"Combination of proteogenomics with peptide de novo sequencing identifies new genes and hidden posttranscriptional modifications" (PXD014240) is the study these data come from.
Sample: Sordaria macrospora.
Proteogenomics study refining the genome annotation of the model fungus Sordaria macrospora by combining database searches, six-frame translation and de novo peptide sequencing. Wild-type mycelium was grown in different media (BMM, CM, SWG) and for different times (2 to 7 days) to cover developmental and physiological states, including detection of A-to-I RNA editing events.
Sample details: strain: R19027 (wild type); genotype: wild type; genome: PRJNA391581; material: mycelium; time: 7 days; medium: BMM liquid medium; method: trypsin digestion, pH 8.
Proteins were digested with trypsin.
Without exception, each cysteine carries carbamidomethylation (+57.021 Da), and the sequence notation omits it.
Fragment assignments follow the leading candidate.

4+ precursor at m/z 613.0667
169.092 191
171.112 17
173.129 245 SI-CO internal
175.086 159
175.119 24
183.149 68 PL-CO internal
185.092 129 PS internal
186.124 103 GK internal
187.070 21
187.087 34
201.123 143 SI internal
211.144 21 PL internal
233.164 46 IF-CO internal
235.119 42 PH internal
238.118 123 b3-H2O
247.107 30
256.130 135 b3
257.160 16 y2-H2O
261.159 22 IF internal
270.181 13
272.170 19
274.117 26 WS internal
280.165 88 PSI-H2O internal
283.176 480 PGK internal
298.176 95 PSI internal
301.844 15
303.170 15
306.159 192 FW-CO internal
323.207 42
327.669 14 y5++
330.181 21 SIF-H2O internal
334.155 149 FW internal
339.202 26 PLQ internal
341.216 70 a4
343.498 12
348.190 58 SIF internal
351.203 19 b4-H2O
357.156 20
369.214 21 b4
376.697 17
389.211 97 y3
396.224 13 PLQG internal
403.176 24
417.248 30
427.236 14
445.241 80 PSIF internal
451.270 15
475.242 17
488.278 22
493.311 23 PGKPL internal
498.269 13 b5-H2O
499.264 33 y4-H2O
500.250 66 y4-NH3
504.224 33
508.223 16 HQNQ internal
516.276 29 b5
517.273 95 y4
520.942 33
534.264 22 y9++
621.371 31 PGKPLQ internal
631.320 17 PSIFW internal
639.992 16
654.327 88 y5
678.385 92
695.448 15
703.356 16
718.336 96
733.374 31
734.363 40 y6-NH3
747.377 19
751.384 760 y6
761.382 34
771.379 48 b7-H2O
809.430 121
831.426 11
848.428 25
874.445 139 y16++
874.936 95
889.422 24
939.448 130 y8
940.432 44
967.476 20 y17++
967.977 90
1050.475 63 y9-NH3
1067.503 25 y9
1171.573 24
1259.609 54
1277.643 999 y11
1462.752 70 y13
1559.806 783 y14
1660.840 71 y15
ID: APSIFWSTPGKPLQGMPHQNQK - secure
Elemental formula: C111H169N31O30S
Mass error: +0.2 ppm
Backbone bonds with an ion: 14 of 21
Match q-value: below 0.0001
Species: Sordaria macrospora
Measured neutral mass: 2448.238 Da
Order not shown by the fragments: A1-S3, G10-K11, P12-L13, G15-M16, N20-K22